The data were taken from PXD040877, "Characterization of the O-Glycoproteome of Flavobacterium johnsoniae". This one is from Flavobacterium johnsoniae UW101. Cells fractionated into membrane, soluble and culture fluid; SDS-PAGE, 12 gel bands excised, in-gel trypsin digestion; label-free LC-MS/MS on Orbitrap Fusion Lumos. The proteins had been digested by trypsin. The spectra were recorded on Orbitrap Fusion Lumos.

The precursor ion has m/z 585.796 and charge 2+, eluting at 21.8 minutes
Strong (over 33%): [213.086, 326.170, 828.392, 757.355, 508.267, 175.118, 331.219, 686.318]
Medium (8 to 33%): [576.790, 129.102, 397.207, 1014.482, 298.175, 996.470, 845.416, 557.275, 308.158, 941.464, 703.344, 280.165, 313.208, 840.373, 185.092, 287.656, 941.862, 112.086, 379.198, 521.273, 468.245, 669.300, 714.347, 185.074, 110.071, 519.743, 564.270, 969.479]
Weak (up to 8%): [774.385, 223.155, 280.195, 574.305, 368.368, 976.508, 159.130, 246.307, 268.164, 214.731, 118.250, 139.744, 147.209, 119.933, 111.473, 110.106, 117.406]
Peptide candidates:
* [Delta:H(2)C(2)]-EGLAAENERR (prob. 90%)
Mods: an acetaldehyde adduct on the N-terminus
Matched intensity: 73%
Backbone bonds with an ion: 8 of 9
Taxon: Flavobacterium johnsoniae
Residues whose order the peaks leave open: N7-E8
Assigned peaks:
| m/z | ion |
|---|---|
| 175.12 | y1 +R |
| 331.22 | y2 +R |
| 574.31 | y4 +NE |
| 703.34 | y5 +E |
| 774.39 | y6 +A |
| 845.42 | y7 +A |
| 508.27 | y9++ +GL |
| 213.09 | b2 +[Delta:H(2)C(2)]-EG |
| 326.17 | b3 +L |
| 397.21 | b4 +A |
| 468.25 | b5 +A |
| 840.37 | b8 +ENE |
| 996.47 | b9 +R |
| 313.21 | y2-H2O |
| 557.28 | y4-NH3 |
| 686.32 | y5-NH3 |
| 757.36 | y6-NH3 |
| 828.39 | y7-NH3 |
| 941.46 | y8-NH3 |
| 308.16 | b3-H2O |
| 379.20 | b4-H2O |
| 185.09 | a2 |
| 298.18 | a3 |
| 576.79 | precursor-H2O++ |
| 112.09 | R-NH3 immonium |